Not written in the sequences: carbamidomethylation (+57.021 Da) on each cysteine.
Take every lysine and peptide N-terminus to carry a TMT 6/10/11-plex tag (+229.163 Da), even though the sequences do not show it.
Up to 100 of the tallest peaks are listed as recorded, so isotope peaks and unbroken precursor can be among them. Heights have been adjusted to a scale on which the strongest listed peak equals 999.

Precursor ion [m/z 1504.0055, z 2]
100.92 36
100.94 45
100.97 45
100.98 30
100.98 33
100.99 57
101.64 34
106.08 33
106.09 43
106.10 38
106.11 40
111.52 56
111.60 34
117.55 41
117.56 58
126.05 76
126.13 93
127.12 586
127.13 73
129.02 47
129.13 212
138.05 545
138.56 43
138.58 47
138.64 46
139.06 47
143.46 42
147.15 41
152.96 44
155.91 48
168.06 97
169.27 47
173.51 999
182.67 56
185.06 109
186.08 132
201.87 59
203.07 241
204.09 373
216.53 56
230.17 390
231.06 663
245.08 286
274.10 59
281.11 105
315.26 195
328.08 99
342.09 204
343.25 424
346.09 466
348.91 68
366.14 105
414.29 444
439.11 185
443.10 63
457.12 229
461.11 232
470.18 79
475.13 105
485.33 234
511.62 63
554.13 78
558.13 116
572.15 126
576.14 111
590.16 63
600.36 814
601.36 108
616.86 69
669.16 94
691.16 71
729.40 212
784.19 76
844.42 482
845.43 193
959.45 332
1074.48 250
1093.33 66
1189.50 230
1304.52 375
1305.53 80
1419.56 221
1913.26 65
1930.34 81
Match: LAADEDDDDDDEEDDDEDDDDDDF
Reliability: 99%
Mods: only the fixed ones
Formula: C113[13C]4H160N25[15N]O67
Calculated mass: 3006.0017 Da
Backbone bonds with an ion: 12 of 23
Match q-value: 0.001
Protein: Nucleophosmin (NPM1, P06748)
Protein positions: 158-181
Protein's organism: Homo sapiens
Peptide ends: one end was not made by the enzyme
Ion assignments: 126.13 -> reporter ion, 127.12 -> reporter ion, 127.13 -> reporter ion, 129.13 -> reporter ion, 230.17 -> intact tag, 281.11 -> y(2), 315.26 -> a(1), 343.25 -> b(1), 346.09 -> int(DDD), 414.29 -> b(2), 461.11 -> int(DDDD), 475.13 -> int(DEDD), 485.33 -> b(3), 600.36 -> b(4), 601.36 -> b(4) 13C, 729.40 -> b(5), 844.42 -> b(6), 845.43 -> b(6) 13C, 959.45 -> b(7), 1074.48 -> b(8), 1189.50 -> b(9), 1304.52 -> b(10), 1305.53 -> b(10) 13C, 1419.56 -> b(11)

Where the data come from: Organism: Homo sapiens. The sample: material: pituitary tumour tissue; clinical group: non-functioning pituitary tumour; extract: TiO2 phosphopeptide enrichment; tmt channels: non-invasive/non-recurrent (126), invasive (127, 129), recurrent (130); fraction: bRPLC fraction 11. Peptides were produced with trypsin as the protease. Spectra were recorded on LTQ Orbitrap using HCD fragmentation.